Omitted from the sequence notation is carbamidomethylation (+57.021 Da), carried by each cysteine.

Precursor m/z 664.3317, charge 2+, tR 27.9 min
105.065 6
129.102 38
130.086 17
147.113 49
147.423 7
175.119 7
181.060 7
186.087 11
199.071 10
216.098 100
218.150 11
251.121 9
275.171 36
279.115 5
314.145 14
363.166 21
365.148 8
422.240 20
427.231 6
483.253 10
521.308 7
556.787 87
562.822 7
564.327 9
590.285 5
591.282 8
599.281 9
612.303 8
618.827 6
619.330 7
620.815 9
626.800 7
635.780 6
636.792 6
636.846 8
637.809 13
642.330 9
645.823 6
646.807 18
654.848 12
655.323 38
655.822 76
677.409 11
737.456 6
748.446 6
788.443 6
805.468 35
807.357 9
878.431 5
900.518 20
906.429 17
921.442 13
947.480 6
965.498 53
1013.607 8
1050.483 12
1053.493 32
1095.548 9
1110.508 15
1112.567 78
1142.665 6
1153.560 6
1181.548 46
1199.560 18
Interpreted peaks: y1 = 147.113 | y2 = 218.150 | y3 = 275.171 | y4 = 422.240 | y5 = 521.308 | y6 = 677.409 | y7 = 748.446 | y8 = 805.468 | y9 = 965.498 | y9^2 = 483.253 | y10 = 1112.567 | y10^2 = 556.787 | y11^2 = 620.815 | b2 = 216.098 | b3 = 363.166 | b7 = 807.357 | b8 = 906.429 | b9 = 1053.493 | b10 = 1110.508 | b11 = 1181.548 | b11^2 = 591.282 | y1-H2O = 129.102 | y1-NH3 = 130.086 | y8-NH3 = 788.443 | y10-NH3 = 1095.548 | y11-NH3^2 = 612.303 | b2-NH3 = 199.071 | a8 = 878.431 | a11 = 1153.560 | precursor-H2O^2 = 655.323 | precursor-NH3^2 = 655.822
Match: SQFCGARVFGAK, 99%
Monoisotopic mass: 1326.6503 Da | Precursor mass error: -1.1 ppm | Explained intensity: 74% | Bond coverage: 11 of 11 | Residues the ladder does not order: none

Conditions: Conditions of this sample: run type: standard. The fragmentation method was HCD. These are synthetic peptides, not a digest.